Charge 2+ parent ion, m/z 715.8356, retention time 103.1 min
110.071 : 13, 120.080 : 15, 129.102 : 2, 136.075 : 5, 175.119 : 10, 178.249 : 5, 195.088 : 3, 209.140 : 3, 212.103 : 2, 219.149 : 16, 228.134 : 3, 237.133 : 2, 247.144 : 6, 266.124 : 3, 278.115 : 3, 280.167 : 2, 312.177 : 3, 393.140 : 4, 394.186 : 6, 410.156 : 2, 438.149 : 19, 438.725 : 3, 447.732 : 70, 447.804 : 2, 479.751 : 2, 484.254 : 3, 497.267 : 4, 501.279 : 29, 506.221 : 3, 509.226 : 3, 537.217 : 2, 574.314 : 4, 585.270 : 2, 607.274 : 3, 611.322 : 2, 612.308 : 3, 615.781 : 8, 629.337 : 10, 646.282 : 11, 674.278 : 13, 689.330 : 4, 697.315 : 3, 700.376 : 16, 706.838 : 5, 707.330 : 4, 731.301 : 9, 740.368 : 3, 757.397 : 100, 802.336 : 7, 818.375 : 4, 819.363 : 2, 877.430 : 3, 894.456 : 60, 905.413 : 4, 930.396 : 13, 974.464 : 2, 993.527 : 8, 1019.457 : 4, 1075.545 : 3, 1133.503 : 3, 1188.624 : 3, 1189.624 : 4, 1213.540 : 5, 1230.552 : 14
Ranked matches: {"C[Pyro-carbamidomethyl]FFVHGAQPSAAR": "medium"}
Assigned peaks:
y1: 175.119
y5: 501.279
y6: 629.337
y7: 700.376
y8: 757.397
y9: 894.456
y9^2+: 447.732
y10: 993.527
y10^2+: 497.267
b3: 438.149
b4: 537.217
b5: 674.278
b6: 731.301
b7: 802.336
b8: 930.396
y5-NH3: 484.254
y6-H2O: 611.322
y6-NH3: 612.308
y8-NH3: 740.368
y9-NH3: 877.430
y9-H2O^2+: 438.725
a3: 410.156
a4: 509.226
a5: 646.282
prec-H2O^2+: 706.838
prec-NH3^2+: 707.330
int. HG: 195.088
int. VH-CO: 209.140
int. FV-CO: 219.149
int. VH: 237.133
int. FV: 247.144
int. HGA: 266.124
int. HGAQ: 394.186
immonium H: 110.071
immonium F: 120.080

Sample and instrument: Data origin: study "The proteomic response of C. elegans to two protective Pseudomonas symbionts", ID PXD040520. Taxonomy: Caenorhabditis elegans. The study asks how two protective Pseudomonas isolates from the natural C. elegans microbiota change the host proteome. Wild-type worms were raised on peptone-free medium plates with lawns of P. lurida MYb11, P. fluorescens MYb115 or the control E. coli OP50, and were harvested as young adults, with four biological replicates per diet. Conditions of this sample: material: whole body; genotype: wild type; treatment: Escherichia coli OP50 (control); time: 12 h post L4 (young adult); medium: peptone-free medium plates. Enzyme used for proteolysis: trypsin. Tandem mass spectra were obtained on Orbitrap Fusion Lumos by means of HCD fragmentation.